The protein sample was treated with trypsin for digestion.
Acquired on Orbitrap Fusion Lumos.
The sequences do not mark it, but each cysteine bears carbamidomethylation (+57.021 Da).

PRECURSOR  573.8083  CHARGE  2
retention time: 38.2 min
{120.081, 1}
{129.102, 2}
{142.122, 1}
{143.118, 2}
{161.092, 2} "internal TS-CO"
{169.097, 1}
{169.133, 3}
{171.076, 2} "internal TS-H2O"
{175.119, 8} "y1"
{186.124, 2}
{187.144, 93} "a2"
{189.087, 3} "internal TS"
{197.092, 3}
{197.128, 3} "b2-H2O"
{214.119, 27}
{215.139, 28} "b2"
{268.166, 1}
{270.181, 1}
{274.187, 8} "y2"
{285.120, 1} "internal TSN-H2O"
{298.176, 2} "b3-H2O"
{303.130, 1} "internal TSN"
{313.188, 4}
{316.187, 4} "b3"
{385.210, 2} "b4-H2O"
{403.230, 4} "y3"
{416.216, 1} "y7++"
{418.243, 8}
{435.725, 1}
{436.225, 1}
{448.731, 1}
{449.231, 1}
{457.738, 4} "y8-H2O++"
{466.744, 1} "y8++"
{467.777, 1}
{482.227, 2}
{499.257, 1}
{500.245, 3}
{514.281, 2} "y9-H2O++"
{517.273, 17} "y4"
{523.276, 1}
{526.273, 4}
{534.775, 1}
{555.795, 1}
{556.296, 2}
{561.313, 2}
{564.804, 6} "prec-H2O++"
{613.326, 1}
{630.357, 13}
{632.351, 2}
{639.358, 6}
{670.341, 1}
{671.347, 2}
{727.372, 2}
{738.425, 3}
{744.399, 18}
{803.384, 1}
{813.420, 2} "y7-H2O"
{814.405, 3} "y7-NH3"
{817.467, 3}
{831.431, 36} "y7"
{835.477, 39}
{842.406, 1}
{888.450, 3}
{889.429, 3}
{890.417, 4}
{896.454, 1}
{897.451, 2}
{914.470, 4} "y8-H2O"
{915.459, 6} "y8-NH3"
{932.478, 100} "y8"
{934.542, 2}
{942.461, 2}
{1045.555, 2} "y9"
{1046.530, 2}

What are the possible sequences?
TLTSNLNEVR
Confidence: almost certain
Apparently also in the isolation window: VNVPVIGGHAGK, charge 2, m/z 574.33; its peaks: b2 (214.119), b3 (313.188), y6 (526.273), y7 (639.358), y8 (738.425), y9 (835.477), y10 (934.542)